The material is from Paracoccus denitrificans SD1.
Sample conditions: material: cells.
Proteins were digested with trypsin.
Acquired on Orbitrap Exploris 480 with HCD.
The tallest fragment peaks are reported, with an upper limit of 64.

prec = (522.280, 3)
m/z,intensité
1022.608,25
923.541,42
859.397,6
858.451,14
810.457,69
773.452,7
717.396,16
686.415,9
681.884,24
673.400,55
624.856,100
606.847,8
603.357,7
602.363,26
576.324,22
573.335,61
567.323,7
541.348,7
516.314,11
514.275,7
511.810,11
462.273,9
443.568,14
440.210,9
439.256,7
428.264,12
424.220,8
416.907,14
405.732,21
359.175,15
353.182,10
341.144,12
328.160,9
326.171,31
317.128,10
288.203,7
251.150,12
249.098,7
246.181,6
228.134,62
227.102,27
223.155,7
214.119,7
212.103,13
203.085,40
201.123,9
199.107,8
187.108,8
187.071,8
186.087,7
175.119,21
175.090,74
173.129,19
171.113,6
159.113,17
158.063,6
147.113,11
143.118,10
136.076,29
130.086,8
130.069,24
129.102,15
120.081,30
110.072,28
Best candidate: MANPEVLHASVQLR - 99%
Mods: none
Elemental formula: C67H113N21O20S
Share of listed intensity explained: 68%
Bonds covered: 11 of 13
Order not shown by the fragments: S10-Q12
Peak labels:
mz,ion
110.07,imm. H
159.11,int. SV-CO
175.09,a(2)+
175.12,y(1)+
186.09,int. AN
187.11,int. SV
199.11,int. PE-CO
203.09,b(2)+
212.10,int. NP
223.16,int. LH-CO
227.10,int. PE
228.13,int. VQ
251.15,int. LH
288.20,y(2)+
317.13,b(3)+
326.17,int. PEV
341.14,int. NPE
405.73,y(7)++
416.91,y(11)+++
439.26,int. PEVL
440.21,int. NPEV
462.27,y(8)++
511.81,y(9)++
567.32,y(10)-H2O++
576.32,y(10)++
602.36,y(5)+
624.86,y(11)++
673.40,y(6)+
681.88,y(12)++
717.40,y(13)++
810.46,y(7)+
923.54,y(8)+
1022.61,y(9)+